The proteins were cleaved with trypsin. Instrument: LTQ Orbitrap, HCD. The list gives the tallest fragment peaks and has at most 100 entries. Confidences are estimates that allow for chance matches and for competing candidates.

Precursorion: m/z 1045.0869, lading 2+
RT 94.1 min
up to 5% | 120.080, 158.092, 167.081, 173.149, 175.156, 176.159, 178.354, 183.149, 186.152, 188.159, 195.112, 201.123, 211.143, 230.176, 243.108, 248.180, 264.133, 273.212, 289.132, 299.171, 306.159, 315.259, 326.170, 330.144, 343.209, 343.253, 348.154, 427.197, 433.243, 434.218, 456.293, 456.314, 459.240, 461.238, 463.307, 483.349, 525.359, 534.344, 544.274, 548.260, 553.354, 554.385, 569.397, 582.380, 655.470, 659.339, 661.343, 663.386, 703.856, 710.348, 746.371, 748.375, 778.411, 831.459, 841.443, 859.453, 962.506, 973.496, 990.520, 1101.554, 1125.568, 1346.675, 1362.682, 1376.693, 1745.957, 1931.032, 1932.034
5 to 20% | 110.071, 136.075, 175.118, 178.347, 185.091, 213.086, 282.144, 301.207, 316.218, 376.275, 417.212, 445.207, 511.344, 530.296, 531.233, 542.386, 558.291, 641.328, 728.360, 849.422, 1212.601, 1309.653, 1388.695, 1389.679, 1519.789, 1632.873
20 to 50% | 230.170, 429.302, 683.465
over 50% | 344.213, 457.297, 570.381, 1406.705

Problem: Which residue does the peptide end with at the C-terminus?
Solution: Arginine, R.

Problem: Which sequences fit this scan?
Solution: [TMT6plex]-NLIIPPSYLTSINQMR - 0.99

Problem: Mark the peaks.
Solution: 136.075 immonium Y, 158.092 y1-NH3, 167.081 internal PS-H2O, 175.118 y1, 183.149 internal IP-CO, 185.091 internal PS, 195.112 internal PP, 201.123 internal SI, 211.143 internal IP, 230.170 intact tag, 243.108 internal NQ, 264.133 internal PPS-H2O, 282.144 internal PPS, 289.132 y2-NH3, 306.159 y2, 316.218 a1, 330.144 internal PSY-H2O, 344.213 b1, 348.154 internal PSY, 429.302 a2, 434.218 y3, 445.207 internal PPSY, 457.297 b2, 461.238 internal PSYL, 531.233 y4-NH3, 542.386 a3, 548.260 y4, 553.354 b3-NH3, 558.291 internal PPSYL, 570.381 b3, 655.470 a4, 659.339 internal PPSYLT, 661.343 y5, 683.465 b4, 703.856 y12(2+), 748.375 y6, 849.422 y7, 962.506 y8, 1125.568 y9, 1212.601 y10, 1309.653 y11, 1388.695 y12-H2O, 1389.679 y12-NH3, 1406.705 y12, 1519.789 y13, 1632.873 y14, 1745.957 y15